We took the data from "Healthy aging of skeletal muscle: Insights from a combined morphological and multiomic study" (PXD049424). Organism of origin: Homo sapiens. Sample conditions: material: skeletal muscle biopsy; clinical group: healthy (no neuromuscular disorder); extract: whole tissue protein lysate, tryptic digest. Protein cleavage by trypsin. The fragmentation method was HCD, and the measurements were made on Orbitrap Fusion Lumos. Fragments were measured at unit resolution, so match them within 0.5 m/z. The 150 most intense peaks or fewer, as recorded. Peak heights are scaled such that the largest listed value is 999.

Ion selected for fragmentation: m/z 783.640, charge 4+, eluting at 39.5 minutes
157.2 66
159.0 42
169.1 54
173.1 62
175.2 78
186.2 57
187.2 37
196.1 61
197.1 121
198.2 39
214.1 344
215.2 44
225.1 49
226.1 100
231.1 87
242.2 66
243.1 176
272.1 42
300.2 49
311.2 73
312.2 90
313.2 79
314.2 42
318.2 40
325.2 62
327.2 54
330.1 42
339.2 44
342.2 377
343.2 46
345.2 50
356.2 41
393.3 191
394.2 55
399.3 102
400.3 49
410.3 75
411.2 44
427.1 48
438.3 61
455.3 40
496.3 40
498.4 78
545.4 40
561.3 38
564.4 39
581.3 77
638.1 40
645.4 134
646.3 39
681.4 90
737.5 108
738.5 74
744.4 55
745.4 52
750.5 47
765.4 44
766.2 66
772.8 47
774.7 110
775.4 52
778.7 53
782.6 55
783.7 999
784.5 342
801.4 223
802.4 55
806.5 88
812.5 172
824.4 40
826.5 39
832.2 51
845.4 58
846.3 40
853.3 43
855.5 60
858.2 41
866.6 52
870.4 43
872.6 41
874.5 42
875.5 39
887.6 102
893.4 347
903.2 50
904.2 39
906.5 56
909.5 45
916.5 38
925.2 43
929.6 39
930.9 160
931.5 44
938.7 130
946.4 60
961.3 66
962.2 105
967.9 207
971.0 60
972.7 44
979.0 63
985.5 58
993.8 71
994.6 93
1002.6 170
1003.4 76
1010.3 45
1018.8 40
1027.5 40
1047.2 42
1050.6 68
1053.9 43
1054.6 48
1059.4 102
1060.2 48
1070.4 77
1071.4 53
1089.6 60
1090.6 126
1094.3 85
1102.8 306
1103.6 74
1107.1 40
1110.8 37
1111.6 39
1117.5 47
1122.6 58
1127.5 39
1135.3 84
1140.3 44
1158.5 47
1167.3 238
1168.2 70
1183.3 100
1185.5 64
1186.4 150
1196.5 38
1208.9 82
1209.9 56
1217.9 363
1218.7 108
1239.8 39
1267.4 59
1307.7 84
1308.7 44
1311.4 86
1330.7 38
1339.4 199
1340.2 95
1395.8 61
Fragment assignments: 175.2 is y1, 312.2 is y2, 399.3 is y3, 498.4 is y4, 393.3 is y7++, 903.2 is y16++, 938.7 is y17++, 1002.6 is y18++, 1102.8 is y20++, 1167.3 is y21++, 1217.9 is y22++, 812.5 is y22+++, 1267.4 is y23++, 1339.4 is y25++, 893.4 is y25+++, 930.9 is y26+++, 214.1 is b2, 342.2 is b3, 455.3 is b4, 196.1 is b2-H2O, 197.1 is b2-NH3, 581.3 is b6-H2O, 159.0 is Imm-W
Shortlist:
1) VNQIGSVTESLQAC[+47.9847]KLAQANGWGVMVSHR [likely, 80%]
Measured neutral mass: 3130.531 Da